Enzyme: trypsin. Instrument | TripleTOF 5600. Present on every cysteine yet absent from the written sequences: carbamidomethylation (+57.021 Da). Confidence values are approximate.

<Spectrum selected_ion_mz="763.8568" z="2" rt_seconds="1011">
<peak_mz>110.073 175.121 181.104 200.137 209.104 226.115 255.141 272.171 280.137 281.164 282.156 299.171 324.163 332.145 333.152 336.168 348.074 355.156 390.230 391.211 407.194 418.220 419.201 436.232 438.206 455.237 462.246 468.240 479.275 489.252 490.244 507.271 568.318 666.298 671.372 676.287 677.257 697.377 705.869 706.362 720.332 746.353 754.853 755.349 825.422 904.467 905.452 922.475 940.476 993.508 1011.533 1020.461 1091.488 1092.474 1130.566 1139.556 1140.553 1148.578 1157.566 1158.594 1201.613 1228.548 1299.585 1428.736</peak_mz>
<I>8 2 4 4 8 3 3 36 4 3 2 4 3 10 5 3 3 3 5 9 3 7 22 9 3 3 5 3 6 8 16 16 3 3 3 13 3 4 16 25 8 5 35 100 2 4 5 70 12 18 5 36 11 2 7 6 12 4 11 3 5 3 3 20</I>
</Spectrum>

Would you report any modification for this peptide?
Yes, it is modified: phosphorylation on S11.

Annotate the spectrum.
175.121 = y1, 272.171 = y2, 666.298 = y5, 1020.461 = y8, 1091.488 = y9, 1228.548 = y10, 1299.585 = y11, 299.171 = b3, 436.232 = b4, 507.271 = b5, 255.141 = y2-17, 455.237 = y4-98, 568.318 = y5-98, 825.422 = y7-98, 922.475 = y8-98, 993.508 = y9-98, 1130.566 = y10-98, 1201.613 = y11-98, 281.164 = b3-18, 418.220 = b4-18, 419.201 = b4-17, 489.252 = b5-18, 490.244 = b5-17, 1157.566 = b11-98, 200.137 = a2, 479.275 = a5, 754.853 = precursor-18^2+, 755.349 = precursor-17^2+, 209.104 = internal AH, 110.073 = Imm-H

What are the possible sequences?
QVAHAPQELNS(+79.97)PR (prob. 99%)

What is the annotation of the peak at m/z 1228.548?
mz=1228.548; ion=y10; description=the last 10 residues (HAPQELNSPR), charge 1+

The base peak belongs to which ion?
The peak at m/z 755.349 is precursor-17^2+: the whole peptide after loss of ammonia.